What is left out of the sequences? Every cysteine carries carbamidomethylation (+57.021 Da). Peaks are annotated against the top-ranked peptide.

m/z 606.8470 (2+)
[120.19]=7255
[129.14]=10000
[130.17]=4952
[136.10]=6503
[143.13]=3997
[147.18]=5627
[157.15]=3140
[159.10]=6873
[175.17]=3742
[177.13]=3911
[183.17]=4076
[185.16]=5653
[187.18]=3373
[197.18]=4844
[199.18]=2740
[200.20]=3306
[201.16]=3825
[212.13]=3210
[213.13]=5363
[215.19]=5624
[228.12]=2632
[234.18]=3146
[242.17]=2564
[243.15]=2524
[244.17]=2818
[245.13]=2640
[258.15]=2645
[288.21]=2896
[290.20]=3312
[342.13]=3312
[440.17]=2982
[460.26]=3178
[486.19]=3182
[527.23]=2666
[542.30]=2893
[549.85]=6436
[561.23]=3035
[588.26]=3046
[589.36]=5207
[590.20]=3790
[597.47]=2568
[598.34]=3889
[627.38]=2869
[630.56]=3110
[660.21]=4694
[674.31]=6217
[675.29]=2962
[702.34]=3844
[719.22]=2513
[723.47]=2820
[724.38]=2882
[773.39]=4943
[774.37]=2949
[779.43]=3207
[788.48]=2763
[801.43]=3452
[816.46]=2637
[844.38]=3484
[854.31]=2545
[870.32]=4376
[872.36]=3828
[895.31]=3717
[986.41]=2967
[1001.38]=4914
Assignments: 147.18 y1 | 460.26 y4 | 561.23 y5 | 674.31 y6 | 773.39 y7 | 1001.38 y9 | 549.85 y10 2+ | 212.13 b2 | 440.17 b4 | 675.29 y6 isotope | 774.37 y7 isotope
Suggested sequence: NPDIVLTIEAK
Confidence: 0.99
Calculated monoisotopic mass: 1211.6762 Da
Mass error: +2.7 ppm
Intensity explained: 19%
Bond coverage: 7 of 10
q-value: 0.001
Taxon: Exaiptasia diaphana
Observed mass: 1211.679 Da
Order taken from the database: D3-I4, I8-A10

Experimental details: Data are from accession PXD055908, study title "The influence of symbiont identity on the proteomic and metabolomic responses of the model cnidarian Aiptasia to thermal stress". The sample analysed here came from Exaiptasia diaphana. Sample details: material: host tissue fraction (symbionts removed). Enzyme used for proteolysis: trypsin. Spectra were recorded on Orbitrap Fusion Lumos using HCD fragmentation. MS2 resolution: low (0.5 m/z tolerance).